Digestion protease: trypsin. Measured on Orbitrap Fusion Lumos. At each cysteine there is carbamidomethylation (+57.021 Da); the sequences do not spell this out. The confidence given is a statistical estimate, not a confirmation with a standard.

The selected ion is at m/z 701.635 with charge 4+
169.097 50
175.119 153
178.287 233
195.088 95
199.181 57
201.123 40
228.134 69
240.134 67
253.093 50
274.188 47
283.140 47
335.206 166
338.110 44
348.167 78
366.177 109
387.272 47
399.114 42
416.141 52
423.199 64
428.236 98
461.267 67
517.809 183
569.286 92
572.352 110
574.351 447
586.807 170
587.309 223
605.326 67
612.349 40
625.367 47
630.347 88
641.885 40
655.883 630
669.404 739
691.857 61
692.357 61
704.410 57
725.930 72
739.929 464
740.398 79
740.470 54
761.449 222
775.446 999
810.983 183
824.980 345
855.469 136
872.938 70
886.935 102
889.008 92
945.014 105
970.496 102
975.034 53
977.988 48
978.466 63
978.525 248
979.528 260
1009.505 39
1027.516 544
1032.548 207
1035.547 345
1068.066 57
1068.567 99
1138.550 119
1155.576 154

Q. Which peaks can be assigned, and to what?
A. 175.119 -> y1 +R; 274.188 -> y2 +V; 387.272 -> y3 +I; 572.352 -> y5 +GQ; 669.404 -> y6 +P; 335.206 -> y6++; 855.469 -> y8 +DA; 970.496 -> y9 +D; 1027.516 -> y10 +G; 1155.576 -> y11 +Q; 428.236 -> b3 +RRD; 461.267 -> b8++; 517.809 -> b9++ +I; 574.351 -> b10++ +I; 655.883 -> b11++ +Y; 704.410 -> b12++ +P; 739.929 -> b13++ +A; 775.446 -> b14++ +A; 824.980 -> b15++ +V; 889.008 -> b16++ +Q; 975.034 -> b18++ +GD; 1032.548 -> b19++ +D; 1068.066 -> b20++ +A; 1009.505 -> y10-H2O; 1138.550 -> y11-NH3; 569.286 -> y11-H2O++; 169.097 -> PA internal; 201.123 -> SL internal; 228.134 -> VQ internal; 240.134 -> PAA internal; 283.140 -> PGQ internal; 416.141 -> QGDD internal; 1068.567 -> b20++ isotope

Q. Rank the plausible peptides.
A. RRDPSLPVIIYPAAVQGDDAPGQIVR [0.99]

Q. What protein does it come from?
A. Exodeoxyribonuclease 7 large subunit (xseA, P04994), residues 162 to 187.

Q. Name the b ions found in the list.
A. b3, b8, b9, b10, b11, b12, b13, b14, b15, b16, b18, b19 and b20.

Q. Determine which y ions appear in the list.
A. y1, y2, y3, y5, y6, y8, y9, y10 and y11.

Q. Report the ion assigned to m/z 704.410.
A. At m/z 704.410: b12++, corresponding to the first 12 residues (RRDPSLPVIIYP), charge 2+.